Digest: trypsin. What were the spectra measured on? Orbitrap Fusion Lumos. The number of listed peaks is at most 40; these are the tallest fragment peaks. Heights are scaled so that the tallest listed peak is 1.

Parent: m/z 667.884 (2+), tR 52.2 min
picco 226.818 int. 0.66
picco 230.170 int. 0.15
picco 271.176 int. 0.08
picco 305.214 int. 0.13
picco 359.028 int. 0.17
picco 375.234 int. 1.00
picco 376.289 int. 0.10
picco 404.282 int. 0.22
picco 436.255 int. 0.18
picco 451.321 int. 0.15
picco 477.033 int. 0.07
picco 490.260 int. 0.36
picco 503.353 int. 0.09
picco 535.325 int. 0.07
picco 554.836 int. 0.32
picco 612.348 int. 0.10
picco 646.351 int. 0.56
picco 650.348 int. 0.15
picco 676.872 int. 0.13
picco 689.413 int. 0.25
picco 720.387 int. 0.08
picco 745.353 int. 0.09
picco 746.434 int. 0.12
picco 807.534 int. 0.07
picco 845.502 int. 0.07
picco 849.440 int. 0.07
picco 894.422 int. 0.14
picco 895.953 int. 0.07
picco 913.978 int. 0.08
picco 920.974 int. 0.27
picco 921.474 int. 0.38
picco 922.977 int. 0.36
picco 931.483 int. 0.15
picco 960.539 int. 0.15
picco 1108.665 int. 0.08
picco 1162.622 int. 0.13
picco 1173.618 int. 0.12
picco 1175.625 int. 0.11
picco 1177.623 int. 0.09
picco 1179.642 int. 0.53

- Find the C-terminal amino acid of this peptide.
  Arginine, symbol R.

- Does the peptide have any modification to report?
  Yes. To be listed: a TMTpro tag on the N-terminus and deamidation on N7.

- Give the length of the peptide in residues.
  10 residues.

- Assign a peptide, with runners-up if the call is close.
  (tmtpro)-VVADGVN(deam)SLR
Est. probability: 0.99

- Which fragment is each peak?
  375.234	y3
490.260	y4
646.351	y6
931.483	y9
404.282	b1
503.353	b2
689.413	b4
746.434	b5
845.502	b6
960.539	b7
271.176	y2-NH3
376.289	a1
305.214	tag ion

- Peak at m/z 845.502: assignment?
  The peak at m/z 845.502 comes from b6, that is, the first 6 residues (VVADGV), charge 1+.

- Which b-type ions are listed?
  b1, b2, b4, b5, b6 and b7.

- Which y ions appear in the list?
  y3, y4, y6 and y9.

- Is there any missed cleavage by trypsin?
  There are none.